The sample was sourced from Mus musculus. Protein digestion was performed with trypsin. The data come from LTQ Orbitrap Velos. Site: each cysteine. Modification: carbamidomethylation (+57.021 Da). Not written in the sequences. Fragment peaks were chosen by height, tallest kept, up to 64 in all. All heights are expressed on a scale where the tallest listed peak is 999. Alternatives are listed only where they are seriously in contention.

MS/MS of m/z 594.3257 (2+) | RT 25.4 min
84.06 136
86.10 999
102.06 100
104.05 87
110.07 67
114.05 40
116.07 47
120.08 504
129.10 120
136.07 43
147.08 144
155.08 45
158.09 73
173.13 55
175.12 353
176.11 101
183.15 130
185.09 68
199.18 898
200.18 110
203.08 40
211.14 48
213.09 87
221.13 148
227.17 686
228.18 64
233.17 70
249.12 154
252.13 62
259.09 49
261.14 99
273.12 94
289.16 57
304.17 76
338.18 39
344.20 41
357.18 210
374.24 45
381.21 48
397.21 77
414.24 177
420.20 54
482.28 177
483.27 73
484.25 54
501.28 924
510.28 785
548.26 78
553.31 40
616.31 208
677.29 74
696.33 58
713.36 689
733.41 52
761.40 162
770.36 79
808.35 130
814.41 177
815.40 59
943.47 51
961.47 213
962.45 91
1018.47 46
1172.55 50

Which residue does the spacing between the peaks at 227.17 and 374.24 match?
Difference 147.07, in line with phenylalanine (F) (residue mass 147.07).

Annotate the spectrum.
86.10 (imm(L/I)) | 120.08 (imm(F)) | 158.09 (y1-NH3) | 175.12 (y1) | 185.09 (internal SP) | 199.18 (a2) | 213.09 (internal PD) | 221.13 (internal FT-CO) | 227.17 (b2) | 249.12 (internal FT) | 357.18 (y7 2+) | 374.24 (b3) | 397.21 (y4-NH3) | 414.24 (y4) | 483.27 (y5-H2O) | 484.25 (y5-NH3) | 501.28 (y5) | 616.31 (y6) | 696.33 (y7-NH3) | 713.36 (y7) | 814.41 (y8) | 943.47 (y9-H2O) | 961.47 (y9)

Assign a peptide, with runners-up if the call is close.
ILFTPDSPAAR
Conf.: 0.99

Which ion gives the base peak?
The peak at m/z 86.10 comes from imm(L/I), that is, the immonium ion of leucine or isoleucine.

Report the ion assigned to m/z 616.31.
m/z: 616.31 | Ion: y6 | Description: the last 6 residues (DSPAAR), charge 1+